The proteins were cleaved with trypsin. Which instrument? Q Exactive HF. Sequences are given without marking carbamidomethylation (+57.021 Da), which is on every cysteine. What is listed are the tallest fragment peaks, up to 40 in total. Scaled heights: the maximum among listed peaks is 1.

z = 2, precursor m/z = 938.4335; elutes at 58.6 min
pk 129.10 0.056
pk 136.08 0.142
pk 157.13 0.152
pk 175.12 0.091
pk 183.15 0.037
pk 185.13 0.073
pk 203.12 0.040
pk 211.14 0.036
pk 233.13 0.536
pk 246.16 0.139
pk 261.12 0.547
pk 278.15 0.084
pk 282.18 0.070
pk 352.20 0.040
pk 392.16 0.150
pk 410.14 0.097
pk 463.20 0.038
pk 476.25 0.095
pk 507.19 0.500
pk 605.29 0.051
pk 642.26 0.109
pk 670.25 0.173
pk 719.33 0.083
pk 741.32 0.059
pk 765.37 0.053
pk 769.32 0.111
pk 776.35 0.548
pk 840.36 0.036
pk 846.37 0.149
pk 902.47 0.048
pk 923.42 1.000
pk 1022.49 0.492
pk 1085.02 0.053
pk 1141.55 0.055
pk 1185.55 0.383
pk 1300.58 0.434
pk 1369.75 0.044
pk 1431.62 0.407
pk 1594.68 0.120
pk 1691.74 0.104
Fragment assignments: 136.08 -> imm Y, 157.13 -> a2, 175.12 -> y1, 183.15 -> int LP-CO, 185.13 -> b2, 211.14 -> int LP, 233.13 -> int PY-CO, 246.16 -> y2, 261.12 -> int PY, 282.18 -> b3, 410.14 -> int M[Oxidation]DF, 476.25 -> y4, 605.29 -> y5, 670.25 -> int PYM[Oxidation]DF, 719.33 -> y6, 769.32 -> int PYM[Oxidation]DFV, 776.35 -> y7, 846.37 -> y14^2+, 923.42 -> y8, 1022.49 -> y9, 1431.62 -> y12, 1594.68 -> y13, 1691.74 -> y14
Likeliest peptide: ALPYM[Oxidation]DFVFGNETEAR, firm
Theoretical neutral mass: 1874.8509 Da; Cleavages seen: 11 of 15; Neutral mass: 1874.852 Da